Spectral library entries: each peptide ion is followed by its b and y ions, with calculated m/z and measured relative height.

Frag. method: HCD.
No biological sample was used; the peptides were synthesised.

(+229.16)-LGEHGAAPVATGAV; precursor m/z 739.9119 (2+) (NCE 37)
118.086	30	y1
189.123	40	y2
246.145	10	y3
343.254	20	b1
347.193	20	y4
418.230	10	y5
433.240	999	b7++
481.766	160	b8++
517.298	170	y6
529.318	70	b3
531.301	230	b9++
566.819	90	b10++
614.351	20	y7
617.343	10	b11++
645.854	40	b12++
666.377	60	b4
723.399	70	b5
794.436	180	b6
865.473	300	b7
1061.594	30	b9
1132.631	20	b10

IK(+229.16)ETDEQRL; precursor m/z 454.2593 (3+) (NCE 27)
132.102	50	y1
236.178	120	b2++
288.203	120	y2
300.700	150	b3++
330.669	30	y5++
351.223	100	b4++
381.193	120	y6++
416.262	340	y3
471.349	999	b2
545.304	410	y4
600.392	330	b3
615.338	170	b8++
624.343	599	y8++
660.331	809	y5
761.379	440	y6
890.421	260	y7

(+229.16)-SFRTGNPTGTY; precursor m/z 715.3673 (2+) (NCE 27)
182.081	130	y1
283.129	150	y2
317.202	70	b1
340.150	30	y3
441.198	30	y4
446.746	260	b6++
495.272	140	b7++
538.251	350	y5
545.796	380	b8++
574.307	330	b9++
620.372	80	b3
624.830	999	b10++
721.419	60	b4
778.441	80	b5
810.363	40	y8
892.484	390	b6
966.464	50	y9
1090.584	90	b8
1113.532	110	y10
1147.606	120	b9
1248.653	40	b10

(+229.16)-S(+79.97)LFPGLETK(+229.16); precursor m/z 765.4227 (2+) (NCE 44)
376.276	639	y1
397.169	400	b1
437.266	30	y6++
477.323	809	y2
606.366	380	y3
657.321	90	b3
719.450	170	y4
776.472	250	y5
873.524	999	y6
1020.593	110	y7

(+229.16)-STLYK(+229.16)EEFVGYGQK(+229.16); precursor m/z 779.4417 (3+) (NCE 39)
317.202	309	b1
376.276	836	y1
418.250	381	b2
440.758	36	y6++
504.334	236	y2
526.331	218	b5++
531.334	327	b3
561.356	672	y3
590.853	345	b6++
655.374	999	b7++
694.397	218	b4
724.419	291	y4
728.908	618	b8++
778.442	254	b9++
781.441	999	y5
806.953	272	b10++
821.964	73	y10++
880.509	309	y6
888.485	91	b11++
903.496	109	y11++
916.995	73	b12++
960.038	36	y12++
981.025	54	b13++
1010.561	54	y13++
1027.577	182	y7
1051.655	36	b5
1156.620	91	y8
1285.663	73	y9
1309.740	73	b7
1456.809	54	b8

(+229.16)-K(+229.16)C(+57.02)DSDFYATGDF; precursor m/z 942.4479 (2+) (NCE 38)
166.086	269	y1
281.113	192	y2
587.428	154	b1
606.310	999	b6++
687.842	576	b7++
723.360	269	b8++
859.908	38	b11++
862.486	192	b3
1064.545	500	b5
1211.613	154	b6
1374.676	38	b7

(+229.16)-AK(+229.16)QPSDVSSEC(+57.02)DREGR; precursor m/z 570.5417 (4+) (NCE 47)
175.119	240	y1
181.095	30	y3++
232.140	390	y2
259.146	340	y4++
301.207	130	b1
316.659	20	y5++
329.736	290	b2++
361.183	320	y3
393.766	420	b3++
396.674	110	y6++
485.808	80	b5++
504.712	30	y8++
517.284	90	y4
543.321	999	b6++
548.228	60	y9++
592.856	70	b7++
597.762	200	y10++
636.372	60	b8++
658.465	30	b2
702.349	30	b15+++
747.318	90	y13++
1095.448	30	y9

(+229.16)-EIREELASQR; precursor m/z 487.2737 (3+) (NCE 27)
175.119	759	y1
231.127	20	y4++
287.669	40	y5++
303.178	70	y2
314.703	470	b3++
359.213	999	b1
379.224	240	b4++
390.210	300	y3
443.745	749	b5++
461.247	490	y4
472.297	120	b2
494.762	20	y8++
500.287	140	b6++
535.806	330	b7++
551.304	989	y9++
574.331	330	y5
579.322	250	b8++
643.351	420	b9++
703.373	100	y6
832.416	110	y7

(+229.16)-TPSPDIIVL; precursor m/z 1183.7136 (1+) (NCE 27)
331.218	470	b1
515.303	410	b3
669.418	130	y6
727.382	999	b5
840.466	609	b6
853.503	609	y8
953.551	909	b7
1052.619	889	b8

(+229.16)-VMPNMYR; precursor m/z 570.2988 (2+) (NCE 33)
175.119	999	y1
329.239	719	b1
338.182	90	y2
460.279	639	b2
469.223	70	y3
671.375	719	b4
680.318	410	y5
802.415	669	b5
811.359	629	y6
965.479	260	b6

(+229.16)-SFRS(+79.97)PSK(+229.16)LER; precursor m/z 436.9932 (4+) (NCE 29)
175.119	80	y1
310.690	80	b3++
317.202	10	b1
320.201	20	y6+++
394.189	500	b4++
431.271	20	y5++
464.271	20	b2
479.798	999	y6++
524.285	60	b9+++

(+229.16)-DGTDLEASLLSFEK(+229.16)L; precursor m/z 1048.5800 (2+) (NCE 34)
345.197	390	b1
402.219	100	b2
489.360	400	y2
503.266	120	b3
618.293	999	b4
618.402	260	y3
731.377	220	b5
765.471	160	y4
852.503	380	y5
860.420	490	b6
931.457	210	b7
965.587	210	y6
983.033	240	b14++
1018.489	210	b8
1078.671	130	y7
1131.573	170	b9
1165.703	160	y8
1236.740	220	y9
1244.657	180	b10
1331.689	60	b11
1365.783	110	y10
1478.867	170	y11
1607.800	70	b13
1751.963	80	y14